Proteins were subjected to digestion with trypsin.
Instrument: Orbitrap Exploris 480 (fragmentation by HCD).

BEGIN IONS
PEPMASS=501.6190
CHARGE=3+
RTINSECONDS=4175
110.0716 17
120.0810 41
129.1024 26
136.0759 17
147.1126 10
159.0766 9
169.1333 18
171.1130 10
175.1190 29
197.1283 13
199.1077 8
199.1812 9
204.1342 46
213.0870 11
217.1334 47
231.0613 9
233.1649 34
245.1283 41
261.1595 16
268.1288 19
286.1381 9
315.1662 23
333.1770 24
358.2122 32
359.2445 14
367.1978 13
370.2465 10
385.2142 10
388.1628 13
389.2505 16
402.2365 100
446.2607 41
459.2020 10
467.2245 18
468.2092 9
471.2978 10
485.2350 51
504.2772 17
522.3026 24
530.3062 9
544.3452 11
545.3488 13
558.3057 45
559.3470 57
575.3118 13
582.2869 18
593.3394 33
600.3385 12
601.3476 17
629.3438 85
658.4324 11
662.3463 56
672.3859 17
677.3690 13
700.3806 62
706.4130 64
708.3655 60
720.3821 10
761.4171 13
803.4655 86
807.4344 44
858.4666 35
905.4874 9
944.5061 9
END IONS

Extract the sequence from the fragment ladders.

Given a precursor m/z of 501.6190 and a charge of 3+, the neutral mass equals 1501.835 Da.

y series | from C-terminus | start H2O + H+ (19.018):
y1 147.1126: +128.0948 = K
y2 204.1342: +57.0216 = G
y3 333.1770: +129.0428 = E
y4 446.2607: +113.0837 = L/I
y5 559.3470: +113.0863 = L/I
y6 706.4130: +147.0660 = F
y7 803.4655: +97.0525 = P
Beyond the last y ion, up to the whole peptide (MH+): 699.38 = a gap that this step does not resolve

b ladder (N-terminus first), start = proton (1.007):
b(n) 370.2465: +369.2392 = a gap that this step does not resolve
b(n) 558.3057: +188.0592 = maybe G + M; order not shown
b(n) 629.3438: +71.0381 = A
b(n) 700.3806: +71.0368 = A
b(n) 944.5061: +244.1255 = maybe F + P, or L/I + M; order not shown

These singly charged ions give only part of the sequence: (369.2392 Da)(188.0592 Da)AAPFLLEGK. Each L may be isoleucine.

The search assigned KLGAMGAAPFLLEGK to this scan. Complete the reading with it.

The gap of 369.2392 is KLGA, calculated 369.238.
The gap of 188.0592 is MG, calculated 188.062.
The peptide's calculated mass is 1501.833 Da.

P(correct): 99%
Assigned peaks: 120.0810 is Imm-F, 129.1024 is y1-H2O, 147.1126 is y1, 171.1130 is internal LG, 204.1342 is y2, 217.1334 is internal PF-CO, 233.1649 is internal FL-CO, 245.1283 is internal PF, 261.1595 is internal FL, 315.1662 is y3-H2O, 333.1770 is y3, 358.2122 is internal PFL, 370.2465 is b4, 402.2365 is y7(2+), 446.2607 is y4, 471.2978 is internal PFLL, 558.3057 is b6, 559.3470 is y5, 600.3385 is internal PFLLE, 601.3476 is a7, 629.3438 is b7, 672.3859 is a8, 700.3806 is b8, 706.4130 is y6, 803.4655 is y7, 944.5061 is b10